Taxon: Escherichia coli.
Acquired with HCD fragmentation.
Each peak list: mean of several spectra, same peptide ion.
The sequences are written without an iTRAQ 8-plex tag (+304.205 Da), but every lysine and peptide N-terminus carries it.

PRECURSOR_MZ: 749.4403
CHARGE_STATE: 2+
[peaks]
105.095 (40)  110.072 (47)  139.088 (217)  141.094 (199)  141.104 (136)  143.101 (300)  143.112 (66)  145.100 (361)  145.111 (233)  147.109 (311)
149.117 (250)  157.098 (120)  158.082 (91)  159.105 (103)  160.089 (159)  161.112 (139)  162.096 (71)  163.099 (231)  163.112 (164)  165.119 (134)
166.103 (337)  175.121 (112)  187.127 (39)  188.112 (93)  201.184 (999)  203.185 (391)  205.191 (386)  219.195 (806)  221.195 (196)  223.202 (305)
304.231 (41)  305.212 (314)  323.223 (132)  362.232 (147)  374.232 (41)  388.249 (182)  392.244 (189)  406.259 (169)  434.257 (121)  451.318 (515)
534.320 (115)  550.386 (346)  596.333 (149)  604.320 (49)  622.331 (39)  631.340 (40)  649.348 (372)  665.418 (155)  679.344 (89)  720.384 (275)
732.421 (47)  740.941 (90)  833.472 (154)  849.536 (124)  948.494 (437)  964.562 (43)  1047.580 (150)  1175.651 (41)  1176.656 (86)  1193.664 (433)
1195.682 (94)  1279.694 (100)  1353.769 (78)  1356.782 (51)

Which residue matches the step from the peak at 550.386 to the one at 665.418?
Delta = 115.032; match: aspartate (D) (residue mass 115.027).

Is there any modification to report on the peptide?
No reportable modification.

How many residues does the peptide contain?
Residues: 8.

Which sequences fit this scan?
TQDAIDVK
Estimated probability: 0.99

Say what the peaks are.
451.318 (y1), 550.386 (y2), 665.418 (y3), 849.536 (y5), 964.562 (y6), 406.259 (b1), 534.320 (b2), 649.348 (b3), 720.384 (b4), 833.472 (b5), 948.494 (b6), 1047.580 (b7), 631.340 (b3-H2O), 305.212 (cleaved tag)